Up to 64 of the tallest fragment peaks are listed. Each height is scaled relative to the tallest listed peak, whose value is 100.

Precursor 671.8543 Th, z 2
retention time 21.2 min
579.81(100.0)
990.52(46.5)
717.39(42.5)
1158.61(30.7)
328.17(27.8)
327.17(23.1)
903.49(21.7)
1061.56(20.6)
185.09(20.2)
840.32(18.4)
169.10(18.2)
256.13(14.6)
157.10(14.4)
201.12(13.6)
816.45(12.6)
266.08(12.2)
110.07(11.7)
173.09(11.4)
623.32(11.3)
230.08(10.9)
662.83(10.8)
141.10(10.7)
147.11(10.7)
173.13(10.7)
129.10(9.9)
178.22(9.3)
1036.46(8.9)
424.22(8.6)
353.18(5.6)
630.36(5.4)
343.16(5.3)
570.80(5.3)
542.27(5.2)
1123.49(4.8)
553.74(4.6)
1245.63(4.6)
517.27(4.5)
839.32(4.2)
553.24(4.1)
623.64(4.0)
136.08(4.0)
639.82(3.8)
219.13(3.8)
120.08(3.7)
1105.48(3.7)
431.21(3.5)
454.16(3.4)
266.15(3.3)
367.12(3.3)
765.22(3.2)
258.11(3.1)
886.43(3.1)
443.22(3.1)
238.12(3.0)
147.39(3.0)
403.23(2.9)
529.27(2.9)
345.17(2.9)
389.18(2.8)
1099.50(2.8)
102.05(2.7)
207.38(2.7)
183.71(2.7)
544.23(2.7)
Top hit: PSPASSVSLNQGAK
Certainty: 99%
Chemical formula: C56H95N17O21; Theoretical neutral mass: 1341.6888 Da; Precursor mass error: +3.9 ppm; Explained intensity: 63%; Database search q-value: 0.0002; Termini: one end was not made by the enzyme
Peak identities:
579.81 y12^2
990.52 y10
717.39 y7
1158.61 y12
903.49 y9
1061.56 y11
185.09 b2
169.10 PA internal
256.13 SPA internal
157.10 a2
201.12 y2-NH3
816.45 y8
623.32 y13^2
141.10 PA-CO internal
147.11 y1
129.10 y1-H2O
353.18 b4
630.36 y6
343.16 SPAS internal
570.80 y12-H2O^2
1245.63 y13
517.27 y5
443.22 SLNQ internal
238.12 SPA-H2O internal
403.23 y4
529.27 PASSVS internal

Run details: Recorded for this sample: run type: standard; material: synthetic tryptic peptide pool. Instrument = Orbitrap Fusion ETD; fragmentation = HCD. Sample: chemically synthesised peptides.